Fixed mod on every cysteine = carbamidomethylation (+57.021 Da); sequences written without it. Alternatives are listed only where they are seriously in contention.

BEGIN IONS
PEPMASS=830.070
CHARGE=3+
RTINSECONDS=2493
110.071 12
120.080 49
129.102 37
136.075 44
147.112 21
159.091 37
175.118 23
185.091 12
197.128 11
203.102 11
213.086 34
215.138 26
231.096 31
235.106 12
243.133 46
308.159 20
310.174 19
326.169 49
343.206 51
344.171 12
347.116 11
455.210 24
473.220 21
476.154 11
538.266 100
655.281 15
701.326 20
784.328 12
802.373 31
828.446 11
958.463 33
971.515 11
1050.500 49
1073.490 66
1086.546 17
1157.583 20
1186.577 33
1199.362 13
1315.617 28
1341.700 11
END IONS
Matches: {"WCELMLDQAALADQGTVKDPAR": "90%"}
Modified residues: only the fixed ones
Molecular formula: C106H170N30O35S2
Theoretical neutral mass: 2487.1886 Da
Share of listed intensity explained: 23%
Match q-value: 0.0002
Annotated peaks:
159.091  imm(W)
175.118  y1
343.206  y3
347.116  b2
476.154  b3
971.515  y9
1073.490  b19^2
1086.546  y10
1157.583  y11
1341.700  y13
Looks chimeric with: ETIEIDGVTYPMYK (2+), giving y1 147.112, b2 231.096, y2 310.174, b4 473.220, y4 538.266, b6 701.326, y6 802.373, b9 958.463, y10 1186.577, y11 1315.617

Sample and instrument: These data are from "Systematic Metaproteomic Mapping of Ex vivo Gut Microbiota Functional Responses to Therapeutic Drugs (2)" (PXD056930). The study tests how 312 therapeutic compounds affect the metaproteomes of six ex vivo cultured human gut microbiota, looking at functional redundancy and antimicrobial resistance proteins. This deposit holds two label-free runs from the drug-screen plates. Sample conditions: organism: human gut metagenome; material: feces (ex vivo cultured gut microbiota). Peptides were produced with trypsin as the protease. Spectra were acquired by HCD fragmentation; the instrument was Orbitrap Exploris 480.